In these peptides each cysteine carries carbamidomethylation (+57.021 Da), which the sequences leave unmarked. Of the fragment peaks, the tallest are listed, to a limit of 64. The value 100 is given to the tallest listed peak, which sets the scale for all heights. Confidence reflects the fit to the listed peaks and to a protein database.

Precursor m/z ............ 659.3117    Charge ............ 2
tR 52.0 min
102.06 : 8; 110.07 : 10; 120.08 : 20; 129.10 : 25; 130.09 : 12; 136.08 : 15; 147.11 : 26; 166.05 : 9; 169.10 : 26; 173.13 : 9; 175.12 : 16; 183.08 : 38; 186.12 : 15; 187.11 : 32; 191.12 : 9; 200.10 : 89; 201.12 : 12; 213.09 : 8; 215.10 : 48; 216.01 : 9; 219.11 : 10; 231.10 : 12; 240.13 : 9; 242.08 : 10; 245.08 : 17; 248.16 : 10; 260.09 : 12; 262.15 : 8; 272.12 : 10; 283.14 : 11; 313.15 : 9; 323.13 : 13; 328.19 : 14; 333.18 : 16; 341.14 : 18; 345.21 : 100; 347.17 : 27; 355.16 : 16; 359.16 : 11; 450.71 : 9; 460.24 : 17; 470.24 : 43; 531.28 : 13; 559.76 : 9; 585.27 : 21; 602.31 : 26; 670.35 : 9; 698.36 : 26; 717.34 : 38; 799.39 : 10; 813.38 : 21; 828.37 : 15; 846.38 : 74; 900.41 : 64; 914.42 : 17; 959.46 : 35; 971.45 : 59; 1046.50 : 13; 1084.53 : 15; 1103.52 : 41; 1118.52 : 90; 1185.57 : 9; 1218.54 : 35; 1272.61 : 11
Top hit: AQFASDLDAHSR, 99%
Modifications: none; Chemical formula: C55H84N18O20; Theoretical neutral mass: 1316.6109 Da; Matched intensity: 37%; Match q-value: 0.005; Precursor neutral mass: 1316.609 Da
Marked peaks:
102.06 : 8 <unassigned>; 110.07 : 10 <Imm-H>; 120.08 : 20 <Imm-F>; 129.10 : 25 <unassigned>; 130.09 : 12 <unassigned>; 136.08 : 15 <unassigned>; 147.11 : 26 <unassigned>; 166.05 : 9 <unassigned>; 169.10 : 26 <unassigned>; 173.13 : 9 <unassigned>; 175.12 : 16 <y1>; 183.08 : 38 <b2-NH3>; 186.12 : 15 <unassigned>; 187.11 : 32 <unassigned>; 191.12 : 9 <unassigned>; 200.10 : 89 <b2>; 201.12 : 12 <unassigned>; 213.09 : 8 <unassigned>; 215.10 : 48 <unassigned>; 216.01 : 9 <unassigned>; 219.11 : 10 <unassigned>; 231.10 : 12 <unassigned>; 240.13 : 9 <unassigned>; 242.08 : 10 <unassigned>; 245.08 : 17 <unassigned>; 248.16 : 10 <unassigned>; 260.09 : 12 <unassigned>; 262.15 : 8 <y2>; 272.12 : 10 <unassigned>; 283.14 : 11 <unassigned>; 313.15 : 9 <unassigned>; 323.13 : 13 <unassigned>; 328.19 : 14 <unassigned>; 333.18 : 16 <unassigned>; 341.14 : 18 <unassigned>; 345.21 : 100 <unassigned>; 347.17 : 27 <b3>; 355.16 : 16 <unassigned>; 359.16 : 11 <unassigned>; 450.71 : 9 <y8++>; 460.24 : 17 <unassigned>; 470.24 : 43 <y4>; 531.28 : 13 <unassigned>; 559.76 : 9 <y10++>; 585.27 : 21 <y5>; 602.31 : 26 <unassigned>; 670.35 : 9 <unassigned>; 698.36 : 26 <y6>; 717.34 : 38 <unassigned>; 799.39 : 10 <unassigned>; 813.38 : 21 <y7>; 828.37 : 15 <unassigned>; 846.38 : 74 <unassigned>; 900.41 : 64 <y8>; 914.42 : 17 <unassigned>; 959.46 : 35 <unassigned>; 971.45 : 59 <y9>; 1046.50 : 13 <unassigned>; 1084.53 : 15 <unassigned>; 1103.52 : 41 <unassigned>; 1118.52 : 90 <y10>; 1185.57 : 9 <unassigned>; 1218.54 : 35 <unassigned>; 1272.61 : 11 <unassigned>

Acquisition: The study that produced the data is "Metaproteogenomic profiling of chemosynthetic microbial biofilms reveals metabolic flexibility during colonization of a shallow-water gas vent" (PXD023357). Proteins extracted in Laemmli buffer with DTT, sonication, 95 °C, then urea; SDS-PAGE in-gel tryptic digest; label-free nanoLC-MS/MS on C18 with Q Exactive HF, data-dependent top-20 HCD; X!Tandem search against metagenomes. Recorded for this sample: organism: microbial mat metagenome (Epsilon- and Gammaproteobacteria); material: filamentous microbial biofilm; setting: shallow-water marine gas vent, about 3 m depth; extract: total protein, Laemmli buffer and urea, in-gel trypsin digest; method: label-free nanoLC-MS/MS, C18, Q Exactive HF, data-dependent acquisition. enzyme=trypsin.